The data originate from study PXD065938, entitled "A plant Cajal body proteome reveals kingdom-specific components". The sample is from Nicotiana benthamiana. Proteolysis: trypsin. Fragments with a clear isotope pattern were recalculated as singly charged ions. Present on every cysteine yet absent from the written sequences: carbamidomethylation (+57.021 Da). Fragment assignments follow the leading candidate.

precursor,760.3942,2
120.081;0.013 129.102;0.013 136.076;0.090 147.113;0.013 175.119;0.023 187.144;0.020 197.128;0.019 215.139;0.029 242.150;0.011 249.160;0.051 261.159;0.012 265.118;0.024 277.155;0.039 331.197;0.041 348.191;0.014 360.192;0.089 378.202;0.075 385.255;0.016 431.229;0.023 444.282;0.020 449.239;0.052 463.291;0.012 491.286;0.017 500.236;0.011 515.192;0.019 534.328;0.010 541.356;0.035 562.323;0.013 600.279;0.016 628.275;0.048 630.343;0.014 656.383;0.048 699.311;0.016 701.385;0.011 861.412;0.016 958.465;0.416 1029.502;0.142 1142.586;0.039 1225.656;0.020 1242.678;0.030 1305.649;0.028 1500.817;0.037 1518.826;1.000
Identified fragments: 129.102 -> y1-H2O | 136.076 -> imm(Y) | 147.113 -> y1 | 187.144 -> a2 | 197.128 -> b2-H2O | 215.139 -> b2 | 249.160 -> int(YL-CO) | 265.118 -> int(TY) | 277.155 -> int(YL) | 331.197 -> y3 | 348.191 -> int(YLA) | 360.192 -> b3-H2O | 378.202 -> b3 | 444.282 -> y4 | 449.239 -> int(TYLA) | 463.291 -> a4 | 491.286 -> b4 | 515.192 -> int(PCAGE) | 534.328 -> a5 | 562.323 -> b5 | 628.275 -> int(PCAGEL) | 630.343 -> y6 | 701.385 -> y7 | 861.412 -> y8 | 958.465 -> y9 | 1029.502 -> y10 | 1142.586 -> y11 | 1305.649 -> y12
Sequences that fit:
#1 ITYLAPCAGELPSK	0.99
Modified residues: only the fixed ones
Calculated monoisotopic mass: 1518.7752 Da
Mass error: -0.9 ppm
Precursor neutral mass: 1518.774 Da
Order not shown by the fragments: I1-T2, G9-E10, P12-S13